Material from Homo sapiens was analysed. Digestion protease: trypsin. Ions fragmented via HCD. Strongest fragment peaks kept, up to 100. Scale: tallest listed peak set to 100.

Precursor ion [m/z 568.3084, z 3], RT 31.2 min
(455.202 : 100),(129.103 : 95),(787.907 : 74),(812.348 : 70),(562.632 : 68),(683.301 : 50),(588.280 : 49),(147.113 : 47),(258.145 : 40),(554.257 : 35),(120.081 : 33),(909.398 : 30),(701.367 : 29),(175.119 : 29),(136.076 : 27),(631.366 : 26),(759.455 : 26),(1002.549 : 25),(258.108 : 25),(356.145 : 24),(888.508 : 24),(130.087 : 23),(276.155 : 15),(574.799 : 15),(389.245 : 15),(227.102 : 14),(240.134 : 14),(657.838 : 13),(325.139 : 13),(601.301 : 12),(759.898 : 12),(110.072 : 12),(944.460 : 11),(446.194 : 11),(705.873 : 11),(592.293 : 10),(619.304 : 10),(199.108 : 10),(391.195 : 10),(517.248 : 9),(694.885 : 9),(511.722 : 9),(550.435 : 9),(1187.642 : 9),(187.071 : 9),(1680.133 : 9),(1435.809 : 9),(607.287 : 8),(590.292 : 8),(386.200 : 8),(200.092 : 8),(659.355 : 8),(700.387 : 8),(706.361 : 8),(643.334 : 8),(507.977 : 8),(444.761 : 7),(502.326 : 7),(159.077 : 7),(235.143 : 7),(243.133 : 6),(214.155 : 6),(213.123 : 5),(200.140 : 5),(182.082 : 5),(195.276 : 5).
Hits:
1) KGEAMALNEKQ[Deamidated]ILEK (prob. 99%)
Elemental formula: C73H127N19O25S
Theoretical neutral mass: 1701.8971 Da
Precursor error: +3.7 ppm
Bonds covered: 13 of 14
Organism: Homo sapiens
Neutral mass: 1701.903 Da
Residues whose order the peaks leave open: G2-E3
Peak labels: 129.10 is y1-H2O, 787.91 is y14^2, 562.63 is precursor-NH3^3, 588.28 is b6, 147.11 is y1, 258.15 is y2-H2O, 701.37 is b7, 631.37 is y5, 759.46 is y6, 1002.55 is y8, 258.11 is int(GEA), 888.51 is y7, 130.09 is y1-NH3, 276.16 is y2, 389.25 is y3, 657.84 is b12^2, 601.30 is b11^2, 944.46 is b9, 705.87 is b13-NH3^2, 592.29 is b11-H2O^2, 517.25 is b5, 694.89 is y12^2, 187.07 is int(GE), 386.20 is b4, 659.36 is y11^2, 444.76 is y7^2, 502.33 is y4, 159.08 is int(GE-CO), 243.13 is int(Q[Deamidated]I)